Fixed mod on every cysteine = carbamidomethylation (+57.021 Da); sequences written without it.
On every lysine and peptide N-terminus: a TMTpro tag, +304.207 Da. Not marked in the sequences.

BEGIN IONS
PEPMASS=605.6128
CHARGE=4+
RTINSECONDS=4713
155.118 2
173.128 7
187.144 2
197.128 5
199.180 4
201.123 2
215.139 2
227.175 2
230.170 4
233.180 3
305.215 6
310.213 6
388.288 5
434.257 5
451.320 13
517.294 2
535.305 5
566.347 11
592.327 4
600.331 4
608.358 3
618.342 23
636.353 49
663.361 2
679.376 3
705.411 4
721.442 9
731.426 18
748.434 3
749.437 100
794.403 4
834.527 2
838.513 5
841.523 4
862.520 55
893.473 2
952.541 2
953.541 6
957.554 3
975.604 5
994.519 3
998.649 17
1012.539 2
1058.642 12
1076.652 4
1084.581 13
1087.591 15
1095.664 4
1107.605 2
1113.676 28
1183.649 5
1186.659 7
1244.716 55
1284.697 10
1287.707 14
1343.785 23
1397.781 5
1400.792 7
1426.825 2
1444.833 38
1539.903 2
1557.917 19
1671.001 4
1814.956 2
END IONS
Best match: ETTIIITVMDKDK
Certainty: almost certain, 99%
Runners-up: -
Modifications: only the fixed ones
Mass error: -0.2 ppm
From protein: Synaptotagmin-7 (Syt7, Q62747)
Location: 348-360
Observed mass: 2418.422 Da
Order taken from the database: none
Annotated peaks:
- 749.437: b4
- 862.520: b5
- 1244.716: y5
- 636.353: b3
- 1444.833: y7
- 1113.676: y4
- 618.342: b3-H2O
- 1343.785: y6
- 1557.917: y8
- 731.426: b4-H2O
- 998.649: y3
- 451.320: y1
- 1058.642: b7-H2O
- 566.347: y2
- 721.442: a4
- 173.128: internal TV-CO
- 305.215: tag ion
- 535.305: b2
- 434.257: b1
- 975.604: b6
- 197.128: internal TI-H2O
- 1076.652: b7
- 1671.001: y9
- 1095.664: y4-H2O
- 199.180: internal II-CO
- 794.403: internal MDKD
- 679.376: internal MDK
- 608.358: a3
- 215.139: internal TI
- 1426.825: y7-H2O
- 1539.903: y8-H2O
- 227.175: internal II
- 201.123: internal TV
- 517.294: b2-H2O
- 834.527: a5
- 187.144: internal TI-CO
- 663.361: internal DKD

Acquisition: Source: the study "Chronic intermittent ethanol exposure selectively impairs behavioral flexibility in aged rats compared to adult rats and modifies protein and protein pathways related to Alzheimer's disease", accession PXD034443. The sample comes from Rattus norvegicus. Experimental condition: material: hippocampus; time: aged (70 weeks old at start); tmt mix: ethanol gavage and water gavage rats; fraction: 9. Enzymatic digestion was performed using trypsin. Source instrument: Q Exactive HF.